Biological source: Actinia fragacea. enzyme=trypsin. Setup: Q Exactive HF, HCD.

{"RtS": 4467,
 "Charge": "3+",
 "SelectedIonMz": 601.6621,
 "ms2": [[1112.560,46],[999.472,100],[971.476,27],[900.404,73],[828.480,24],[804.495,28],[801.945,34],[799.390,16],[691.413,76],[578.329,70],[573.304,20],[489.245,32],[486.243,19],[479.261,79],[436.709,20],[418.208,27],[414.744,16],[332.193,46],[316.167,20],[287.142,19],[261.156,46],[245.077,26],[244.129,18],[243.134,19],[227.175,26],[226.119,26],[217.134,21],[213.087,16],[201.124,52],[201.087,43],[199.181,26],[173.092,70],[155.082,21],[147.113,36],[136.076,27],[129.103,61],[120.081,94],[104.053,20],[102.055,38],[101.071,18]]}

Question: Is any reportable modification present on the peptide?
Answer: No modifications to list.

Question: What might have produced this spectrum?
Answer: AEDELRDAVLLVFANK - 99%

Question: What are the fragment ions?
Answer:
immonium E: 102.055
immonium F: 120.081
y1-18: 129.103
y1: 147.113
a2: 173.092
int LL-28: 199.181
b2: 201.087
int LL: 227.175
int EL: 243.134
y2-17: 244.129
int ED: 245.077
y2: 261.156
y3: 332.193
y4: 479.261
y5: 578.329
y6: 691.413
y14^2: 801.945
y7: 804.495
b8: 900.404
a9: 971.476
b9: 999.472
b10: 1112.560

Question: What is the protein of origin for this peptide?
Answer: ADP-ribosylation factor (LOC116301791, A0A6P8IJ18, Actinia tenebrosa), residues 112 to 127.

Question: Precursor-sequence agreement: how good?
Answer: +3.9 ppm, based on a calculated m/z of 601.6597.

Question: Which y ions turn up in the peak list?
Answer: y1, y2, y3, y4, y5, y6, y7 and y14.